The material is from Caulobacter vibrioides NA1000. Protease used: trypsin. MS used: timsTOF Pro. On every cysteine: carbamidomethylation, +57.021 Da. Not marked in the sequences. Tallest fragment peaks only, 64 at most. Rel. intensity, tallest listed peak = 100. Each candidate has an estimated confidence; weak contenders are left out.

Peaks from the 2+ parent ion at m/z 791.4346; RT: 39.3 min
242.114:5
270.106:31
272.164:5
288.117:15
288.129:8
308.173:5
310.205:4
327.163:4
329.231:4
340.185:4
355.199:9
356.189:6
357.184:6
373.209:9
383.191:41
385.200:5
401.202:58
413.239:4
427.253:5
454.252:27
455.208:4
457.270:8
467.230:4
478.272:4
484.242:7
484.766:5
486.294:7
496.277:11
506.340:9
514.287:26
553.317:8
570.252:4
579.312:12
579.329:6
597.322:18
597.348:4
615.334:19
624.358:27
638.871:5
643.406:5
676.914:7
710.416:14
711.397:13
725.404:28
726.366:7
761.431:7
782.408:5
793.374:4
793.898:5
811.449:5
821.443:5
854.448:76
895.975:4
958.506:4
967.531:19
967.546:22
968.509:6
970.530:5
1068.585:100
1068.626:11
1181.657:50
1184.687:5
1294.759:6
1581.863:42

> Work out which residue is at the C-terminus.
That is arginine (R).

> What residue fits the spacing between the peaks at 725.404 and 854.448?
gap=129.044; residue=glutamate (E); residue mass=129.043

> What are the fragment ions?
y4 (454.25); y5 (553.32); y6 (624.36); y7 (725.40); y8 (854.45); y9 (967.53); y10 (1068.59); y11 (1181.66); y12 (1294.76); b3 (288.12); b4 (401.20); b5 (514.29); b6 (615.33); b9 (958.51); y12-H2O^2+ (638.87); b3-H2O (270.11); b4-H2O (383.19); b5-H2O (496.28); b6-H2O (597.32); a4 (373.21); a5 (486.29); precursor (1581.86); internal AVH (308.17)

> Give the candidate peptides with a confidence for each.
DATIITLETAVHAAR (confidence 99%)

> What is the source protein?
Host cell attachment protein (CCNA_02604, A0A0H3CAZ2), residues 119 to 133.